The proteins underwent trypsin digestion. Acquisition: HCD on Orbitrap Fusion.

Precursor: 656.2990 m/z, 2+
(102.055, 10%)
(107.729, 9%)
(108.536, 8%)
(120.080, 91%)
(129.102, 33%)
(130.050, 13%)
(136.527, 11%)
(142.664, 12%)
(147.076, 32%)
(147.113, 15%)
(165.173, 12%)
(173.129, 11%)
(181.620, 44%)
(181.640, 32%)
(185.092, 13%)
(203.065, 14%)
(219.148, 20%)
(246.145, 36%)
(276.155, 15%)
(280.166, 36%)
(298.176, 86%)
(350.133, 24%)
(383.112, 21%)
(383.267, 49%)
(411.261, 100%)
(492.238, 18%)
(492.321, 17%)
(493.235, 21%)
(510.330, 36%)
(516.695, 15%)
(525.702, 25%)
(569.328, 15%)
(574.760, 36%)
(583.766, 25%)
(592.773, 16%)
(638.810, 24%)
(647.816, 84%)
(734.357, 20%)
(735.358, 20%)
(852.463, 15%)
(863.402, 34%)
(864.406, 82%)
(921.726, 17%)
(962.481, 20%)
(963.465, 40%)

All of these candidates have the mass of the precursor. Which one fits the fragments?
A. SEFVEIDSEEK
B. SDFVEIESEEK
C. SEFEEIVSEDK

Candidate B.

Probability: 99%
Matched peaks: 102.055 (imm(E)) | 120.080 (imm(F)) | 129.102 (y1-H2O) | 147.113 (y1) | 203.065 (b2) | 276.155 (y2) | 350.133 (b3) | 492.238 (y4) | 734.357 (y6) | 863.402 (y7) | 962.481 (y8)